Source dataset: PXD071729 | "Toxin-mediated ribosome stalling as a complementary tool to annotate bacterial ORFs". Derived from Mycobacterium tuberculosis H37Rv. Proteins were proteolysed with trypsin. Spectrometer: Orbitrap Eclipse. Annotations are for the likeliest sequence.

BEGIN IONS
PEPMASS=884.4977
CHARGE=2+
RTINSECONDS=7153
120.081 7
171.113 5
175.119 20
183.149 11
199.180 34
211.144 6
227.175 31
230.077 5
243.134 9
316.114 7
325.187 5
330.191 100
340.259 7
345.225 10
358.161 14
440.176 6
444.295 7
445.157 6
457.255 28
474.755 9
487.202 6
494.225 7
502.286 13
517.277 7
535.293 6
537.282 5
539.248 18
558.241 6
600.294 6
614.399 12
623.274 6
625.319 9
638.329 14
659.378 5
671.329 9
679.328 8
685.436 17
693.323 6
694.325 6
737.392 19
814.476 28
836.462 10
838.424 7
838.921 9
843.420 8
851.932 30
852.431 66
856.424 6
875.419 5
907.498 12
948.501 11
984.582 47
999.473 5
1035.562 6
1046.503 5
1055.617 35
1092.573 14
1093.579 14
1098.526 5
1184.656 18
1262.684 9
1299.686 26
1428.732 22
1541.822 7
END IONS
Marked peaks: y_1 175.12 | a_2 199.18 | b_2 227.18 | internal DEA 316.11 | b_3 340.26 | y_3 345.23 | internal IED 358.16 | y_4 444.30 | internal EDEA 445.16 | internal IEDE 487.20 | y_6 614.40 | y_7 685.44 | y_8 814.48 | y_10 984.58 | y_11 1055.62 | y_12 1184.66 | y_13 1299.69 | y_14 1428.73 | y_15 1541.82
Rank 1: LIIEDEAVAEAAVVAVR, 99%
Mods: none; Formula: C78H134N20O26; Intensity explained: 38%; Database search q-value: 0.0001; Protein match: p-hydroxybenzoic acid--AMP ligase FadD22 (fadD22, P9WQ61); Residues: 406-422; Stretches of unproven order: V8-A9, A12-V13, A15-V16